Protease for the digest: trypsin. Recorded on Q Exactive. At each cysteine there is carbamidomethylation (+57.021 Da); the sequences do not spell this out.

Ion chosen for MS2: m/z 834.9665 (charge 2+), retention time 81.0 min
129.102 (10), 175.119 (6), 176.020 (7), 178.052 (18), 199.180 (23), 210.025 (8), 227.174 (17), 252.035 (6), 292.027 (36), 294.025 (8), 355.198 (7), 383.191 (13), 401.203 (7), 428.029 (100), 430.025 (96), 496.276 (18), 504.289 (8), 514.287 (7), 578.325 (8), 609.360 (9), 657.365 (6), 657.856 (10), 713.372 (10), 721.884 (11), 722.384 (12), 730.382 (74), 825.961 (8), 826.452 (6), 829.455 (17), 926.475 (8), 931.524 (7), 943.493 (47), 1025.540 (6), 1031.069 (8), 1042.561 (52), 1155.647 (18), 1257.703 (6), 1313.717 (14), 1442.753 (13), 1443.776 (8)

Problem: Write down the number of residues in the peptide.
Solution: 15 residues in total.

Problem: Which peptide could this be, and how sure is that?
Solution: LLEGTIVNVPEKNSR (confidence 99%)

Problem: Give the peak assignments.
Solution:
y1: 175.12
y4: 504.29
y6: 730.38
y7: 829.46
y8: 943.49
y9: 1042.56
y10: 1155.65
y10^2: 578.33
y12: 1313.72
y12^2: 657.37
y13: 1442.75
y13^2: 721.88
b2: 227.17
b5: 514.29
y8-17: 926.48
y9-17: 1025.54
b5-18: 496.28
b6-18: 609.36
a2: 199.18
precursor-18^2: 825.96
precursor-17^2: 826.45
internal-PEK: 355.20
internal-LEGT: 401.20
y13^2+i: 722.38

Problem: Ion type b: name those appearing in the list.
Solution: b2 and b5.